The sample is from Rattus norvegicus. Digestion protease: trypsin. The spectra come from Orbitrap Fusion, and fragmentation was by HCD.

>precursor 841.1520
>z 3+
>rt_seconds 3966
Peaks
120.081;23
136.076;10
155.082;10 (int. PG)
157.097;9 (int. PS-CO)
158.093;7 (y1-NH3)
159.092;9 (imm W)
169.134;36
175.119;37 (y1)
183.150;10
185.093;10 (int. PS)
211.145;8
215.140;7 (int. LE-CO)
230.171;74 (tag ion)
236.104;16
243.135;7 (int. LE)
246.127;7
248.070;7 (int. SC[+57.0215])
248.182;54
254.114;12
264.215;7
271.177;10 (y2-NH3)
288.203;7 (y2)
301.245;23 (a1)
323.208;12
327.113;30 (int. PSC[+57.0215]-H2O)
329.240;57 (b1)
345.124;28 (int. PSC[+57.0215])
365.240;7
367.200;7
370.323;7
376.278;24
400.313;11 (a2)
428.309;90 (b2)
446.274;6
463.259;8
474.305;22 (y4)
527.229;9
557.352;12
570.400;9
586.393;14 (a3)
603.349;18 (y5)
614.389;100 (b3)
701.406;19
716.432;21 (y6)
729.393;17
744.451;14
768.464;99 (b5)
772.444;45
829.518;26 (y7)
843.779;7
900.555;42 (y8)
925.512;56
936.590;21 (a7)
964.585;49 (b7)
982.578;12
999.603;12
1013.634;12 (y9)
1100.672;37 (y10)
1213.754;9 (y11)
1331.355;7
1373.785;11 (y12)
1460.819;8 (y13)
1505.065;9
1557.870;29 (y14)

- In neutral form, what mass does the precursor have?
  By the relation M = (m/z − 1.00728) × 3, M is 2520.434 Da.

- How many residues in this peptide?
  Its length is 21 residues.

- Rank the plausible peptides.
  [+229.1629]-VVWPGPVPSC[+57.0215]LSLALLESVLR
Assignment confidence: 0.99

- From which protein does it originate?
  DENN domain containing 4B (Dennd4b, F1LTT7), residues 1396 to 1416; the same sequence is also encoded elsewhere (other genes: 1).

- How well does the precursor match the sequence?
  The theoretical m/z is 841.1520, which gives an error of 0.0 ppm.